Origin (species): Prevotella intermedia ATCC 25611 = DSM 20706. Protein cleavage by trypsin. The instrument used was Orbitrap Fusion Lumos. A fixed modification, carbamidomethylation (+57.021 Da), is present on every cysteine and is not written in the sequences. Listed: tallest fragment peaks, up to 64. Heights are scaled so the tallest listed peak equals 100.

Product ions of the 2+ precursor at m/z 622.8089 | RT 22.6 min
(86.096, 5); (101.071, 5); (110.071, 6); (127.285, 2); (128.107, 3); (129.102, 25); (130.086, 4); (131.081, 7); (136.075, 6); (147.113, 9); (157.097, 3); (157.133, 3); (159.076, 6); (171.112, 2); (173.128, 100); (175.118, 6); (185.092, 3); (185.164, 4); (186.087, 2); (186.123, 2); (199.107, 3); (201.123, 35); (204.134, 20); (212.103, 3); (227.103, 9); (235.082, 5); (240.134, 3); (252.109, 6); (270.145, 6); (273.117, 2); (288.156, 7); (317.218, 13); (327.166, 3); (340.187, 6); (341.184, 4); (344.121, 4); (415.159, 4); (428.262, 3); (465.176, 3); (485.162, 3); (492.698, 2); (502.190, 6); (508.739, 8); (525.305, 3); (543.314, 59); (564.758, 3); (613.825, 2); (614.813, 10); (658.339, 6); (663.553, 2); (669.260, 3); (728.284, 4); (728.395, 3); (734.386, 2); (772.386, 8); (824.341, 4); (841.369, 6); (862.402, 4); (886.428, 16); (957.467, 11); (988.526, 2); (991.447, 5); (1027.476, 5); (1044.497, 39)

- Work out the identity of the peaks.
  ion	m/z
a2	173.128
y5	543.314
y10	1044.497
b2	201.123
y1-H2O	129.102
y2	204.134
y8	886.428
y3	317.218
y9	957.467
int PE	227.103
y1	147.113
y7	772.386
int SA-CO	131.081
b3	288.156
y6	658.339
int SA	159.076
int PEI	340.187
b3-H2O	270.145
y10-NH3	1027.476
imm. L/I	86.096
int NND	344.121
y1-NH3	130.086
b4-H2O	341.184
int ANND	415.159
y5-H2O	525.305
int PE-CO	199.107
int IG	171.112
int AN	186.087
y2-H2O	186.123
int SAN	273.117

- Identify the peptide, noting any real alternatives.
  - TVSANNDPEIGK: firm

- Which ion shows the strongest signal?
  That peak, m/z 173.128, is a2: the first 2 residues (TV), charge 1+, minus CO.

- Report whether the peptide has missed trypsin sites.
  Zero.

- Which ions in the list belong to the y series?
  y1, y2, y3, y5, y6, y7, y8, y9 and y10.

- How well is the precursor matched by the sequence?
  m/z (calc) = 622.8095; error = -1.0 ppm.